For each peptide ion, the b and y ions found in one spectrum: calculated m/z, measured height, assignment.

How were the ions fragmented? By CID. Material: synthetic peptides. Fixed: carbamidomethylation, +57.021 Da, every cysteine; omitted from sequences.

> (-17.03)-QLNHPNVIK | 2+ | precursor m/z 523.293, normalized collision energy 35
225.123	1	b2
260.197	6	y2
339.166	2	b3
354.214	10	y6++
359.265	2	y3
393.698	6	b7++
411.235	9	y7++
473.308	4	y4
476.225	42	b4
570.361	100	y5
687.321	8	b6
707.420	6	y6
786.389	38	b7
899.473	44	b8

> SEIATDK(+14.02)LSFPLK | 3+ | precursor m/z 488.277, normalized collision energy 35
217.082	23	b2
260.197	2	y2
330.166	6	b3
357.250	2	y3
380.198	2	b7++
401.203	2	b4
423.776	3	y7++
436.740	5	b8++
480.256	4	b9++
481.289	2	y8++
504.318	2	y4
531.813	8	y9++
567.332	35	y10++
591.350	5	y5
602.316	6	b11++
617.278	1	b6
623.874	100	y11++
658.858	2	b12++
688.395	4	y12++
704.434	3	y6
759.388	2	b7

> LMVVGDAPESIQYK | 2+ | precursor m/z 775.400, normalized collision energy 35
245.132	9	b2
310.176	6	y2
344.200	15	b3
432.727	4	y7++
438.235	11	y3
443.269	9	b4
468.245	2	y8++
500.290	40	b5
525.759	6	y9++
551.319	9	y4
554.269	4	y10++
603.804	11	y11++
615.317	9	b6
638.351	6	y5
653.338	30	y12++
686.354	38	b7
718.858	17	y13++
767.393	53	y6
783.407	2	b8
864.446	83	y7
912.450	6	b9
935.483	21	y8
999.482	6	b10
1050.510	100	y9
1107.532	75	y10
1112.566	11	b11
1206.600	30	y11
1240.624	8	b12
1305.668	9	y12
1403.688	19	b13

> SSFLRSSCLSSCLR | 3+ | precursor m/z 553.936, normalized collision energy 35
175.071	7	b2
268.136	2	y4++
288.203	4	y2
311.652	4	y5++
322.140	4	b3
368.195	5	y6++
383.198	3	b7++
435.224	3	b4
448.234	17	y3
463.213	23	b8++
491.726	3	y8++
519.755	55	b9++
535.266	57	y4
563.271	7	b10++
591.325	4	b5
606.788	4	b11++
613.292	21	y10++
622.298	70	y5
669.834	44	y11++
678.357	10	b6
686.803	6	b12++
735.382	22	y6
743.369	100	y12++
765.389	6	b7
786.885	2	y13++
895.412	4	y7
925.420	9	b8
1038.504	3	b9

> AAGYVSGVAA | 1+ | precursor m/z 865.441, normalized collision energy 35
404.214	3	y5
462.235	5	b5
503.282	3	y6
549.267	3	b6
606.288	15	b7
705.357	100	b8
723.367	2	y8
776.394	64	b9
794.404	3	y9

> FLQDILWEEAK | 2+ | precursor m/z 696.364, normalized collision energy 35
218.150	4	y2
261.160	17	b2
347.193	9	y3
389.218	13	b3
476.235	39	y4
502.258	1	y8++
504.245	17	b4
566.288	67	y9++
617.329	46	b5
622.830	12	y10++
662.314	92	y5
730.413	27	b6
775.398	100	y6
888.483	31	y7
916.493	20	b7
1003.509	63	y8
1045.535	8	b8
1131.568	87	y9
1174.578	8	b9
1244.652	2	y10
1245.615	8	b10

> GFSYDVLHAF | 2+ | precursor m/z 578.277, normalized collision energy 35
166.086	3	y1
205.097	14	b2
237.123	11	y2
292.129	15	b3
374.182	55	y3
455.193	6	b4
460.219	4	b8++
476.232	28	y8++
487.266	45	y4
495.738	6	b9++
549.766	18	y9++
586.335	20	y5
669.288	22	b6
701.362	54	y6
782.372	35	b7
864.425	41	y7
919.431	29	b8
951.457	100	y8
990.468	29	b9

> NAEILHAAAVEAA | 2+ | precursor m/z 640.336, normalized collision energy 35
290.135	24	y3
315.130	2	b3
389.203	6	y4
410.719	5	b8++
426.732	1	y9++
428.214	2	b4
446.238	3	b9++
460.240	5	y5
495.772	19	b10++
531.277	5	y6
541.298	7	b5
547.796	1	y11++
560.293	59	b11++
583.314	2	y12++
595.812	89	b12++
602.314	2	y7
749.394	1	b7
820.431	11	b8
852.457	2	y9
891.468	21	b9
965.541	2	y10
990.537	100	b10
1094.584	1	y11
1119.579	11	b11

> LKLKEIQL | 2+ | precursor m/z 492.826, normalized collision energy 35
242.186	50	b2
260.160	8	y2
315.695	1	y5++
355.270	11	b3
363.250	5	b6++
372.237	11	y6++
373.245	5	y3
427.279	100	b7++
436.284	42	y7++
483.365	50	b4
502.287	1	y4
612.408	17	b5
630.382	16	y5
725.492	25	b6
743.466	100	y6
853.551	13	b7
871.561	4	y7

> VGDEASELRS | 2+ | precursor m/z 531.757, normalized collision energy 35
157.097	2	b2
262.151	12	y2
272.124	18	b3
375.235	26	y3
401.167	19	b4
453.712	6	y8++
472.204	23	b5
479.235	100	b9++
482.223	3	y9++
504.278	30	y4
559.236	3	b6
591.310	84	y5
662.347	63	y6
688.278	7	b7
791.389	19	y7
801.362	8	b8
906.416	18	y8
963.438	20	y9

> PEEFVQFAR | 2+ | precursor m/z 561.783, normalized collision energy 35
175.119	2	y1
227.103	29	b2
246.156	5	y2
356.145	27	b3
393.224	22	y3
448.735	2	y7++
503.214	23	b4
513.256	2	y8++
521.283	52	y4
602.282	11	b5
620.352	42	y5
730.341	7	b6
767.420	54	y6
877.409	4	b7
896.462	100	y7
948.446	3	b8
1025.505	21	y8